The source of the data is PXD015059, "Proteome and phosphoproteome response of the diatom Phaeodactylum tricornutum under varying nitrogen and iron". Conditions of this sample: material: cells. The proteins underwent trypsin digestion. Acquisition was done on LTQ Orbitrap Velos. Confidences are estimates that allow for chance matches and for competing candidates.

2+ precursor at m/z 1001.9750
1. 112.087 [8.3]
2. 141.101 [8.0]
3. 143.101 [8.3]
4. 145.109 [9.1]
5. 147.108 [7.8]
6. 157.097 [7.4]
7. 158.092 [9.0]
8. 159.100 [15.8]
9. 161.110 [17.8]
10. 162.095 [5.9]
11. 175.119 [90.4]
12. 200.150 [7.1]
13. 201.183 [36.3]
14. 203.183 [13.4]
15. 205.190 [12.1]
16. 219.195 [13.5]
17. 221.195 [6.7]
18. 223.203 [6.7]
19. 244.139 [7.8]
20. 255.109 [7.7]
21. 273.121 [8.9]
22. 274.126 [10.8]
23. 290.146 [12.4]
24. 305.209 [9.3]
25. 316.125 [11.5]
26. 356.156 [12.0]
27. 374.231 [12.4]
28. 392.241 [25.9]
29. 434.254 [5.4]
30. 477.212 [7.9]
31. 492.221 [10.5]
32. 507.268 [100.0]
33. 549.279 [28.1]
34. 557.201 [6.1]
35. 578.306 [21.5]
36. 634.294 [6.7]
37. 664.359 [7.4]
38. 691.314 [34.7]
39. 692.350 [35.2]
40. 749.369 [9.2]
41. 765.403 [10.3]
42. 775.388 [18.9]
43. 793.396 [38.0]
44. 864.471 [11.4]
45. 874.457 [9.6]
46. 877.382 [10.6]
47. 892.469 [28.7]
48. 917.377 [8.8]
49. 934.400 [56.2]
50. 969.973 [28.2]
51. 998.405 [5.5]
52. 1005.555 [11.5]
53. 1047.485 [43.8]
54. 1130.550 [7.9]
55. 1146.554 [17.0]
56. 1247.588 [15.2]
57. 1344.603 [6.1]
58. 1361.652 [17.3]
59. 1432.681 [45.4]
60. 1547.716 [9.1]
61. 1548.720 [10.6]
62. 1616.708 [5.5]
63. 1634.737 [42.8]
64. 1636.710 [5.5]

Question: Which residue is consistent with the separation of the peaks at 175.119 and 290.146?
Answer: gap=115.027; residue=aspartate (D); residue mass=115.027

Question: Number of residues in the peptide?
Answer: Length: 17 residues.

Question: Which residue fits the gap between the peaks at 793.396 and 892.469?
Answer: Taking the difference yields 99.073, in agreement with valine (V), residue mass 99.068.

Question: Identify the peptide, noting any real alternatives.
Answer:
  [iTRAQ8plex]-SN[Deamidated]ANTVIGGEGGGFM[Oxidation]DR (confidence 99%)

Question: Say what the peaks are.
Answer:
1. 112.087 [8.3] Imm-R-NH3
2. 141.101 [8.0] ?
3. 143.101 [8.3] ?
4. 145.109 [9.1] ?
5. 147.108 [7.8] ?
6. 157.097 [7.4] ?
7. 158.092 [9.0] y1-NH3
8. 159.100 [15.8] ?
9. 161.110 [17.8] ?
10. 162.095 [5.9] ?
11. 175.119 [90.4] y1
12. 200.150 [7.1] ?
13. 201.183 [36.3] ?
14. 203.183 [13.4] ?
15. 205.190 [12.1] ?
16. 219.195 [13.5] ?
17. 221.195 [6.7] ?
18. 223.203 [6.7] ?
19. 244.139 [7.8] ?
20. 255.109 [7.7] ?
21. 273.121 [8.9] y2-NH3
22. 274.126 [10.8] ?
23. 290.146 [12.4] y2
24. 305.209 [9.3] ?
25. 316.125 [11.5] ?
26. 356.156 [12.0] ?
27. 374.231 [12.4] ?
28. 392.241 [25.9] b1
29. 434.254 [5.4] ?
30. 477.212 [7.9] ?
31. 492.221 [10.5] ?
32. 507.268 [100.0] b2
33. 549.279 [28.1] ?
34. 557.201 [6.1] ?
35. 578.306 [21.5] b3
36. 634.294 [6.7] y6-CH4SO
37. 664.359 [7.4] a4
38. 691.314 [34.7] y7-CH4SO
39. 692.350 [35.2] b4
40. 749.369 [9.2] ?
41. 765.403 [10.3] a5
42. 775.388 [18.9] b5-H2O
43. 793.396 [38.0] b5
44. 864.471 [11.4] a6
45. 874.457 [9.6] b6-H2O
46. 877.382 [10.6] y9-CH4SO
47. 892.469 [28.7] b6
48. 917.377 [8.8] ?
49. 934.400 [56.2] y10-CH4SO
50. 969.973 [28.2] precursor-CH4SO++
51. 998.405 [5.5] y10
52. 1005.555 [11.5] b7
53. 1047.485 [43.8] y11-CH4SO
54. 1130.550 [7.9] ?
55. 1146.554 [17.0] y12-CH4SO
56. 1247.588 [15.2] ?
57. 1344.603 [6.1] ?
58. 1361.652 [17.3] y14-CH4SO
59. 1432.681 [45.4] y15-CH4SO
60. 1547.716 [9.1] y16-CH4SO
61. 1548.720 [10.6] y16-CH4SO iso1
62. 1616.708 [5.5] ?
63. 1634.737 [42.8] ?
64. 1636.710 [5.5] ?

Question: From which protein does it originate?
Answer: Uncharacterized protein (PTTT1_LOCUS37578, A0A8J9SBM9), residues 245 to 261.